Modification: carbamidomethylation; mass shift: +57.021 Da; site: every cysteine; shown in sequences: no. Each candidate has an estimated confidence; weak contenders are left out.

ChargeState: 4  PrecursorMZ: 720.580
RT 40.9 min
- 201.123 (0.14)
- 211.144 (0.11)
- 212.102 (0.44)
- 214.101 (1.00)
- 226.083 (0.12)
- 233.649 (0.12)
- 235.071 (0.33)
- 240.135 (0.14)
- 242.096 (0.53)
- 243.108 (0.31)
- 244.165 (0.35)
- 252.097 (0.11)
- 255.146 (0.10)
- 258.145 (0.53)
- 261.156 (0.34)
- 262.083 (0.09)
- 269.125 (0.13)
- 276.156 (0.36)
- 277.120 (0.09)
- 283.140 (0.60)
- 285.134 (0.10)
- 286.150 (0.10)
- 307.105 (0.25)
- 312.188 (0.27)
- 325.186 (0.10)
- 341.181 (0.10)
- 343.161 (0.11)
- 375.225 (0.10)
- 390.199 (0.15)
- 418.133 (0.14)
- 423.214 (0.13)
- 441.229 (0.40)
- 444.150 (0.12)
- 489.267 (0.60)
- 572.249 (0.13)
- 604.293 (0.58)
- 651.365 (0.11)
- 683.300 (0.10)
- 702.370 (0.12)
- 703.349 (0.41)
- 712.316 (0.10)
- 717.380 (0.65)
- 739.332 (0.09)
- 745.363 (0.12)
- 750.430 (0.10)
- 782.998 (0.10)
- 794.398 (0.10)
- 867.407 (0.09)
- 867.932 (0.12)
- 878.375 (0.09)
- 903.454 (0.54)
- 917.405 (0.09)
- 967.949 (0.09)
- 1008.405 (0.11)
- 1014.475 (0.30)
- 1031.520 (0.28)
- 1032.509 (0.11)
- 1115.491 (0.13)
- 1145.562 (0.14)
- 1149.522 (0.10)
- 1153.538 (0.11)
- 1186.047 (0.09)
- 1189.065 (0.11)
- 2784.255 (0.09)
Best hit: NPGNQAAYEHFETM(ox)KNQWIDNVEK
How sure: 0.99
PTMs: oxidation on M14 | Elemental formula: C125H183N35O42S | Explained intensity: 36% | Source protein: Vinculin (VCL, P18206) | Residues: 685-708 | Protein's organism: Homo sapiens | Measured neutral mass: 2878.291 Da | Order not fixed by the main ion series: N1-P2, N4-A6, A7-E9, H10-K15, E23-K24
Ion assignments:
mz,ion
276.156,y2
375.225,y3
489.267,y4
604.293,y5
717.380,y6
903.454,y7
1031.520,y8
1145.562,y9
967.949,y15++
1149.522,y18++
212.102,b2
269.125,b3
258.145,y2-H2O
1014.475,y8-NH3
252.097,b3-NH3
343.161,internal IDN

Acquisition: Sample species: Homo sapiens. Sample details: material: lung tissue; clinical group: adjacent non-tumor lung; method: label-free LC-MS/MS, Q Exactive, basic reversed-phase fractionation; fraction: bRPLC fraction 02. Protease for the digest: trypsin. Fragmentation type: HCD.